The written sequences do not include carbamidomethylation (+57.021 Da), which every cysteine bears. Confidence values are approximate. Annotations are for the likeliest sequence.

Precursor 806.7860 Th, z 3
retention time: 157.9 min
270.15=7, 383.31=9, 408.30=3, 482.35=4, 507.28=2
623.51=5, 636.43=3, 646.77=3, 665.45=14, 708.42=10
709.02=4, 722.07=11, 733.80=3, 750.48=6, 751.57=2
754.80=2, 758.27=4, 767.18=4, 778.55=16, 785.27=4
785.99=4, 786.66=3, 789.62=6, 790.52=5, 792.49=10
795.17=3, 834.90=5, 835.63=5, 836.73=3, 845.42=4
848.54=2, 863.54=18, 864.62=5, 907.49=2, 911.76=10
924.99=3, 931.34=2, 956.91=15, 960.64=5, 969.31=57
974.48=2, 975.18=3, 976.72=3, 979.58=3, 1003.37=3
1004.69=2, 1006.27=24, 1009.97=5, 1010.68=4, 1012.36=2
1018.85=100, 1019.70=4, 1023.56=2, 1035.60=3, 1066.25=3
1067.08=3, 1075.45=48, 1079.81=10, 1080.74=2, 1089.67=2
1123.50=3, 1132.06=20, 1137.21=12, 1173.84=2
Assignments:
b2	270.15
b3	383.31
y3	408.30
b4	482.35
y4	507.28
y10++	623.51
y5	636.43
b11++	665.45
y12++	708.42
b12++	722.07
y6	750.48
y6 isotope	751.57
b13++	778.55
y7	863.54
y7 isotope	864.62
y15++	911.76
b16++	956.91
y16++	969.31
y8	976.72
b17++	1006.27
y17++	1018.85
y18++	1075.45
b18++	1079.81
y9	1089.67
y19++	1132.06
b10	1173.84
Leading candidate: (+43.01)-ILIVDDQYGIRILLNEVFNK
Confidence in the match: medium
Not ruled out: nothing close
Precursor neutral mass: 2417.336 Da

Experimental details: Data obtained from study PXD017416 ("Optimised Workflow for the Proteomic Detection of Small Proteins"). Species of origin: Bacillus subtilis subsp. subtilis str. 168. Experimental condition: strain: 168 trp+; material: cells; extract: Lys-C digest; method: LTQ Orbitrap Elite, CID. Which fragmentation method? CID. The fragment scans are low resolution (about ±0.5 m/z).